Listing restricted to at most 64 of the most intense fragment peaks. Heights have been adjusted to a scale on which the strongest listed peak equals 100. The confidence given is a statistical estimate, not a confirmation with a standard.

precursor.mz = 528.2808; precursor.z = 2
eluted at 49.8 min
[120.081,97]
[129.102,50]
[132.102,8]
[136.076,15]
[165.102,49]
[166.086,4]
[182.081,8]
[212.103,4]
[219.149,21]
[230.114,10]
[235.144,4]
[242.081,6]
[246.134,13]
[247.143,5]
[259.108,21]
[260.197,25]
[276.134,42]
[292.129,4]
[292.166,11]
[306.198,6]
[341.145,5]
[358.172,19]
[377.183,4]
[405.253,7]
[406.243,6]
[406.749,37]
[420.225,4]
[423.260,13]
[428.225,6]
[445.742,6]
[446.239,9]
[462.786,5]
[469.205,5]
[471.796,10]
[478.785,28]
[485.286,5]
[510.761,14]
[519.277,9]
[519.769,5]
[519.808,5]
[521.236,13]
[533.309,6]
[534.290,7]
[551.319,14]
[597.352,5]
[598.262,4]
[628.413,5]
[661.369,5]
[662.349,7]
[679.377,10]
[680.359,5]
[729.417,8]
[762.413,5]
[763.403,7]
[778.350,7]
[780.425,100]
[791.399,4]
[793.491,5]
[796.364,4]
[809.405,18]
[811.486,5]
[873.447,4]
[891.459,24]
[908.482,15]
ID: FQTQQYKL (99%)
Modifications: none | Elemental formula: C49H74N12O14 | Bonds covered: 7 of 7 | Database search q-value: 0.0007 | Source protein: Peroxisomal acyl-coenzyme A oxidase 1 (ACOX1, Q15067) | Location: 324-331 | Precursor neutral mass: 1054.547 Da | Residues the ladder does not order: none
Annotation:
[120.081,97] = imm(F)
[129.102,50] = ?
[132.102,8] = y1
[136.076,15] = imm(Y)
[165.102,49] = ?
[166.086,4] = ?
[182.081,8] = ?
[212.103,4] = internal QT-H2O
[219.149,21] = ?
[230.114,10] = internal QT
[235.144,4] = ?
[242.081,6] = ?
[246.134,13] = ?
[247.143,5] = ?
[259.108,21] = b2-NH3
[260.197,25] = y2
[276.134,42] = b2
[292.129,4] = internal QY
[292.166,11] = internal YK
[306.198,6] = ?
[341.145,5] = ?
[358.172,19] = internal QTQ
[377.183,4] = b3
[405.253,7] = y3-H2O
[406.243,6] = ?
[406.749,37] = ?
[420.225,4] = internal QYK
[423.260,13] = y3
[428.225,6] = ?
[445.742,6] = y7-H2O 2+
[446.239,9] = ?
[462.786,5] = ?
[469.205,5] = ?
[471.796,10] = ?
[478.785,28] = ?
[485.286,5] = ?
[510.761,14] = ?
[519.277,9] = precursor-H2O 2+
[519.769,5] = precursor-NH3 2+
[519.808,5] = ?
[521.236,13] = internal TQQY
[533.309,6] = y4-H2O
[534.290,7] = y4-NH3
[551.319,14] = y4
[597.352,5] = ?
[598.262,4] = ?
[628.413,5] = ?
[661.369,5] = ?
[662.349,7] = y5-NH3
[679.377,10] = y5
[680.359,5] = ?
[729.417,8] = ?
[762.413,5] = y6-H2O
[763.403,7] = y6-NH3
[778.350,7] = b6-H2O
[780.425,100] = y6
[791.399,4] = ?
[793.491,5] = ?
[796.364,4] = b6
[809.405,18] = ?
[811.486,5] = ?
[873.447,4] = ?
[891.459,24] = y7-NH3
[908.482,15] = y7

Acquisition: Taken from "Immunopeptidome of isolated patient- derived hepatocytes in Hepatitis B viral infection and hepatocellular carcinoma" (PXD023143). Species of origin: Homo sapiens. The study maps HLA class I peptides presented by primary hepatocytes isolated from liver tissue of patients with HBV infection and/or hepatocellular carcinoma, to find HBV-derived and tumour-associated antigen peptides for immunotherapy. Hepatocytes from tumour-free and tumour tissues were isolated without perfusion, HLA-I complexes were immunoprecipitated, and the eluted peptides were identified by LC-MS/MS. Recorded for this sample: extract: HLA-I bound peptides (immunoprecipitation). Protease treatment was omitted before the peptides were measured. Instrument used: Orbitrap Fusion Lumos. Fragmentation used: HCD.